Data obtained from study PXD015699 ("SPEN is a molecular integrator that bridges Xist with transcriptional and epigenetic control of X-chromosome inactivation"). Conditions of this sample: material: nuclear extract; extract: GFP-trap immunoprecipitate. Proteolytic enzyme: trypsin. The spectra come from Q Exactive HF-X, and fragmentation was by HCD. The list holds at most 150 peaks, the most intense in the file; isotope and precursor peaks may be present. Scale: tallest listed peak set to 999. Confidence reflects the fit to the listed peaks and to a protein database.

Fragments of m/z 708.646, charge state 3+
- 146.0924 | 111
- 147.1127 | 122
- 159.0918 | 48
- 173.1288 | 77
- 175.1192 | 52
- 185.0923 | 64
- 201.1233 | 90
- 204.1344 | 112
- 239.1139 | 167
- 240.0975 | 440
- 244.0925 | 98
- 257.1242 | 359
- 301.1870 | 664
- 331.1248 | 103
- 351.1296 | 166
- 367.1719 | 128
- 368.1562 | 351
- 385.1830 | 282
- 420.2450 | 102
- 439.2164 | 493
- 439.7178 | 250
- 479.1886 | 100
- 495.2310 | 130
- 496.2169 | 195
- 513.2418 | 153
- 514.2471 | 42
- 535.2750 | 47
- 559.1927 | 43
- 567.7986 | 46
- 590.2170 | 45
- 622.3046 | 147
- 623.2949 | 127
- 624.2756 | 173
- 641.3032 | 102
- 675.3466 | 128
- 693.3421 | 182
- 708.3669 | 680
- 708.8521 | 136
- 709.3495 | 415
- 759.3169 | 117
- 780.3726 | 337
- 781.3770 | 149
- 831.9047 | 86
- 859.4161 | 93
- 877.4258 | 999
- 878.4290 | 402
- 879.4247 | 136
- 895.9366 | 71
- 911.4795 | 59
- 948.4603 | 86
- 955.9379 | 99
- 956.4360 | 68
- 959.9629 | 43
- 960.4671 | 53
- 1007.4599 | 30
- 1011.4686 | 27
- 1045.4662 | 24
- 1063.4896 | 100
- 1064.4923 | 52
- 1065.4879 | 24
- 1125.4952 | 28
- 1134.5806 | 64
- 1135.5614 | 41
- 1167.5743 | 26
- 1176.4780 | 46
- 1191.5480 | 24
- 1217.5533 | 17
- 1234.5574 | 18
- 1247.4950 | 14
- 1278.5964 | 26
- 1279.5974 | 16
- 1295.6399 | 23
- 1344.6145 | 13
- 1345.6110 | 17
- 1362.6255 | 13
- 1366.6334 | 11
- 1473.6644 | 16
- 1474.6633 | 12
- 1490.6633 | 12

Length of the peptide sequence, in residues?
Its length is 22 residues.

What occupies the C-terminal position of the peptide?
Lysine, written K.

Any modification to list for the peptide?
No, none.

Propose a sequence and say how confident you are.
VTDEENASSGADAPSASDTTAK (high, 99%)

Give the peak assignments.
147.1127 = y1, 173.1288 = a2, 185.0923 = int(PS), 201.1233 = b2, 244.0925 = int(EN), 301.1870 = y3-H2O, 331.1248 = int(SGAD), 420.2450 = y4, 439.2164 = y9 2+, 439.7178 = y9 2+ isotope, 535.2750 = y5, 622.3046 = y6, 693.3421 = y7, 759.3169 = b7, 780.3726 = y8, 781.3770 = y8 isotope, 859.4161 = y9-H2O, 877.4258 = y9, 878.4290 = y9 isotope, 879.4247 = y9 2nd isotope, 948.4603 = y10, 1063.4896 = y11, 1064.4923 = y11 isotope, 1065.4879 = y11 2nd isotope, 1191.5480 = y13, 1247.4950 = b13
Apparently also in the isolation window: QQQQQQQQQQQQQQQHVTSWPGK [z=4] - 204.1344 = y2, 257.1242 = b2, 385.1830 = b3, 513.2418 = b4, 641.3032 = b5, 675.3466 = y6, 1295.6399 = y11